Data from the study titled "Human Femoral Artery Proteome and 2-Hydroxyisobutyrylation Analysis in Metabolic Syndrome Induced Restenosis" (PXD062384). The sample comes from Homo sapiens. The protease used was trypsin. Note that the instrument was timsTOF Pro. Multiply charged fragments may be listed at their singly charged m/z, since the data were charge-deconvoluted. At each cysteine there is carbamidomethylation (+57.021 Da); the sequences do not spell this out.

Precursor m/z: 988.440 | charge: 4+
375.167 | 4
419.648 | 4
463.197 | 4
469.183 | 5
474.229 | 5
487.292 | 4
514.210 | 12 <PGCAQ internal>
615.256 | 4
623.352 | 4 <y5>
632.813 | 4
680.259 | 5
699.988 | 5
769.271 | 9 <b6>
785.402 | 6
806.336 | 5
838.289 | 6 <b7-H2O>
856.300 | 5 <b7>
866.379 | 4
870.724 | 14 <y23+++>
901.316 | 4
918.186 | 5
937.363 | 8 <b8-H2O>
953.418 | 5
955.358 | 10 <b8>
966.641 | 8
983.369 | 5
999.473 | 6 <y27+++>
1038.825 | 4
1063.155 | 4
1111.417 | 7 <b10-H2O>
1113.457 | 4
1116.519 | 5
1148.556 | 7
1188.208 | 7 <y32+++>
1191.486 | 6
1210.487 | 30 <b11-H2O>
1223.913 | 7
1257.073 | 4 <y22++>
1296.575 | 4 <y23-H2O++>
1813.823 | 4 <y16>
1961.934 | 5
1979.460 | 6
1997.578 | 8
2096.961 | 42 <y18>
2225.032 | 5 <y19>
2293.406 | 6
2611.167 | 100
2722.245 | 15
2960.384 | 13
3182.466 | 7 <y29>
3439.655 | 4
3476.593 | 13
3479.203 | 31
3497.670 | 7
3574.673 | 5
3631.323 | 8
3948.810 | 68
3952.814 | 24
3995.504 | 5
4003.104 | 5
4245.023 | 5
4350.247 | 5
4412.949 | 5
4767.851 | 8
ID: DLCGCYSVSSVLPGCAQPWN(+0.98)HGETFTCTAAHPELK 80%
Neutral mass: 3949.731 Da